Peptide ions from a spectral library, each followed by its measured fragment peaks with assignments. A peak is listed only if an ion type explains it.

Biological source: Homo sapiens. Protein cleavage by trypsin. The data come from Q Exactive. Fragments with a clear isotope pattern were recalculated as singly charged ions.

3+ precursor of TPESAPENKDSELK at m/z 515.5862
102.055 25 Imm-E
129.103 100 y1-H2O
130.087 39 y1-NH3
147.113 58 y1
171.113 26 a2
181.097 6 b2-H2O
199.108 43 b2
242.187 9 y2-H2O
260.198 32 y2
468.209 7 b5-H2O
591.299 19 y5
833.442 17 y7
1059.533 73 y9
1217.603 12 y11
1328.632 10 y12-H2O
1346.648 8 y12
1443.698 25 y13
Probability: 0.99